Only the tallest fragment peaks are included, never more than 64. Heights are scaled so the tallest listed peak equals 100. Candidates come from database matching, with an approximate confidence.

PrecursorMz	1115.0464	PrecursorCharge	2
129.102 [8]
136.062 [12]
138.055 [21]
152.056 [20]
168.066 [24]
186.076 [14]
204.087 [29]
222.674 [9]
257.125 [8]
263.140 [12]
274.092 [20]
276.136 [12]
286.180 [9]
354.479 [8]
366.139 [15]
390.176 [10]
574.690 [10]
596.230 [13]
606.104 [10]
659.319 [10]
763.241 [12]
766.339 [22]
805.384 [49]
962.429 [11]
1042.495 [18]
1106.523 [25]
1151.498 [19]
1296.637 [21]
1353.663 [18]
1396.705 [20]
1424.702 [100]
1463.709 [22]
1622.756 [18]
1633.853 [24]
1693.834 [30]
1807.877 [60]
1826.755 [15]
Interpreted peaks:
y7: 805.384
y15: 1633.853
b5: 596.230
b7 +AV: 766.339
b11: 1296.637
b12 +G: 1353.663
b13 +A: 1424.702
b16 +PTA: 1693.834
b17 +N: 1807.877
y2-H2O: 257.125
a13: 1396.705
parent-NH3 2+: 1106.523
int. FQ: 276.136
int. NFQ: 390.176
int. PTANFQ: 659.319
Candidate: IDDHDAVLRFNGAPTANFQQ
Estimated confidence: probable, 90%
Also possible: nothing close
Theoretical neutral mass: 2228.0610 Da
Error: +7.7 ppm
Explained intensity: 56%
Bond coverage: 7 of 19
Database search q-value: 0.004
Taxon: Homo sapiens
Measured neutral mass: 2228.078 Da
Stretches of unproven order: I1-D5, A6-V7, L8-N11, P14-A16, F18-Q20

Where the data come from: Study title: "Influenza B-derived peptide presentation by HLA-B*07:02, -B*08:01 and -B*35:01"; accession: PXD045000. Material from Homo sapiens was analysed. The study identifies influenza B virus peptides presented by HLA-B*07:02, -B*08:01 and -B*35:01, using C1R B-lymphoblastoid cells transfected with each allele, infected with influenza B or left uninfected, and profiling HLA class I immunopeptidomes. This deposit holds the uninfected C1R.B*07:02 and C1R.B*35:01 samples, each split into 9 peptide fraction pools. Conditions of this sample: strain: C1R.B*35:01; material: B-lymphoblastoid cells; genotype: transfected with HLA-B*35:01; treatment: uninfected; extract: HLA class I peptides immunopurified with W6/32 antibody; fraction: pool 9. The peptides were analyzed without enzymatic digestion. MS/MS acquired on Q Exactive.